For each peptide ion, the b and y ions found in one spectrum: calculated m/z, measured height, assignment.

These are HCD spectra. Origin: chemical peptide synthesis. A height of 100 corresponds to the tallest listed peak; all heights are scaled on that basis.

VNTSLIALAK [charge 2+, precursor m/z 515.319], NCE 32
147.113 <32%> y1;
214.119 <47%> b2;
218.150 <33%> y2;
315.166 <9%> b3;
331.234 <25%> y3;
402.271 <47%> y4;
515.355 <100%> y5;
628.439 <33%> y6;
715.471 <49%> y7;
816.519 <67%> y8;
930.562 <35%> y9

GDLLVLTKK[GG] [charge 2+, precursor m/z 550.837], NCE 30
173.056 <3%> b2;
261.156 <13%> y1;
286.140 <83%> b3;
389.251 <24%> y2;
399.224 <26%> b4;
408.271 <1%> y6^2+;
490.298 <42%> y3;
498.292 <11%> b5;
522.327 <2%> y8^2+;
603.382 <90%> y4;
611.376 <2%> b6;
702.451 <100%> y5;
815.535 <28%> y6;
928.619 <3%> y7

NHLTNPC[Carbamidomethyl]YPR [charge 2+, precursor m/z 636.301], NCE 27
175.119 <2%> y1;
252.109 <100%> b2;
272.172 <10%> y2;
365.193 <47%> b3;
435.235 <3%> y3;
466.241 <10%> b4;
579.280 <30%> y9^2+;
580.284 <11%> b5;
595.266 <2%> y4;
692.318 <50%> y5;
806.361 <28%> y6;
837.367 <1%> b7;
907.409 <95%> y7;
1000.431 <4%> b8;
1020.493 <81%> y8